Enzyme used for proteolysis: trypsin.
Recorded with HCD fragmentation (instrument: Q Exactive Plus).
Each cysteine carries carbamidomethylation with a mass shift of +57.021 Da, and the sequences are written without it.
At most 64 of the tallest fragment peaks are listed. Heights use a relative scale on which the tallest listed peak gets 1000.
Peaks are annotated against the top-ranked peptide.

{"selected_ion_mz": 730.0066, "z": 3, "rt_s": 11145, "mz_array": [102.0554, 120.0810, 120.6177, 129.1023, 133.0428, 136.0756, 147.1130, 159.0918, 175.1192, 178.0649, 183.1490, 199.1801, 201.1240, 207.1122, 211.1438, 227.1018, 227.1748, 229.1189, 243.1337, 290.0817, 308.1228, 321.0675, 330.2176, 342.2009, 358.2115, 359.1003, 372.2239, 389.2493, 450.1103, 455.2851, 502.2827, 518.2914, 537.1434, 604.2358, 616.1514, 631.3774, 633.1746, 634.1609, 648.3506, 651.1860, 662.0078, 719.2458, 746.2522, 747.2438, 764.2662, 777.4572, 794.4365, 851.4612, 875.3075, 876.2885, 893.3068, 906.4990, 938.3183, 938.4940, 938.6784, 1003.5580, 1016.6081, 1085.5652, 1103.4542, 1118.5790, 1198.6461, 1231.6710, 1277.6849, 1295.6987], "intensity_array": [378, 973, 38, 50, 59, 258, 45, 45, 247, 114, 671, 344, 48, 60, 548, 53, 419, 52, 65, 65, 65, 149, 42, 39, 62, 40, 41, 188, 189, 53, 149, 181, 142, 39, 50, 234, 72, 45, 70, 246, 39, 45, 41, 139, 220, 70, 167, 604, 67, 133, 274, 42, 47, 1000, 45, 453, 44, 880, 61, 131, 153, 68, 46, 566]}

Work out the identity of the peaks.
{"938.4940": "y8", "120.0810": "immonium F", "1085.5652": "y9", "183.1490": "int(PL-CO)", "851.4612": "y7", "1295.6987": "y11", "211.1438": "int(PL)", "102.0554": "immonium E", "893.3068": "b7", "136.0756": "immonium Y", "175.1192": "y1", "651.1860": "b5", "631.3774": "y5", "764.2662": "b6", "450.1103": "b3", "389.2493": "y3", "518.2914": "y4", "794.4365": "y6", "1198.6461": "y10", "321.0675": "b2", "537.1434": "b4", "747.2438": "b6-NH3", "876.2885": "b7-NH3", "633.1746": "b5-H2O", "648.3506": "y11++", "875.3075": "b7-H2O", "290.0817": "int(CE)", "308.1228": "int(SGY)", "243.1337": "int(LE)", "358.2115": "int(PLF)", "1103.4542": "b9", "133.0428": "a1", "227.1018": "int(EP)", "1277.6849": "y11-H2O", "634.1609": "b5-NH3", "372.2239": "y3-NH3", "746.2522": "b6-H2O"}

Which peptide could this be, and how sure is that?
CCESNLEPLFSGYIETLR - very high, 99%

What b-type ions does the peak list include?
b2, b3, b4, b5, b6, b7 and b9.

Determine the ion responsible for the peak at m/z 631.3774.
m/z 631.3774, ion y5, the last 5 residues (IETLR), charge 1+.